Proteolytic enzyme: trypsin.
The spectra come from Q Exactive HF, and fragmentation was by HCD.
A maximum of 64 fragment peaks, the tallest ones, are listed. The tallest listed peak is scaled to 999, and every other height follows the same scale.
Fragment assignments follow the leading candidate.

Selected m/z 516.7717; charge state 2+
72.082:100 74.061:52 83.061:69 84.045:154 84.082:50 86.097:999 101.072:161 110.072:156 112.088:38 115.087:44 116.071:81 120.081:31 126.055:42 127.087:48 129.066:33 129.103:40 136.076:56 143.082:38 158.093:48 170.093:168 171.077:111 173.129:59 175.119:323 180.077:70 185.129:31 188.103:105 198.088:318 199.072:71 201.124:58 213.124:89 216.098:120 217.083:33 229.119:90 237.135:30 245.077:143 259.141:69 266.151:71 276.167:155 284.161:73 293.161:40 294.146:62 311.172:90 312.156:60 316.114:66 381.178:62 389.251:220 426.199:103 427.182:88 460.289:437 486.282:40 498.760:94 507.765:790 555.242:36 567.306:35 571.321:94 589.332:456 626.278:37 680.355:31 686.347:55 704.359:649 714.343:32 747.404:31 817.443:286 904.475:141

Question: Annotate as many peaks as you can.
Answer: 175.12: y1; 276.17: y2; 389.25: y3; 460.29: y4; 589.33: y5; 704.36: y6; 817.44: y7; 904.48: y8; 216.10: b2; 158.09: y1-NH3; 259.14: y2-NH3; 571.32: y5-H2O; 686.35: y6-H2O; 198.09: b2-H2O; 199.07: b2-NH3; 311.17: b3-H2O; 312.16: b3-NH3; 426.20: b4-H2O; 427.18: b4-NH3; 555.24: b5-H2O; 626.28: b6-H2O; 101.07: a1; 188.10: a2; 507.77: prec-H2O^2; 173.13: internal SI-CO; 185.13: internal AL; 201.12: internal SI; 217.08: internal DE-CO; 229.12: internal ID; 245.08: internal DE; 316.11: internal DEA; 74.06: imm(T); 84.05: imm(E-H2O); 86.10: imm(L/I); 112.09: imm(R-NH3)

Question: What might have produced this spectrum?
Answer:
* QSIDEALTR (99%)

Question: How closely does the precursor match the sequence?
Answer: The error is +4.0 ppm, given a calculated m/z of 516.7696.

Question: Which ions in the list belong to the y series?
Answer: y1, y2, y3, y4, y5, y6, y7 and y8.

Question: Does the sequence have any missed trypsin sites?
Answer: Missed sites: 0.

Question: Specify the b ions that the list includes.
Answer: b2.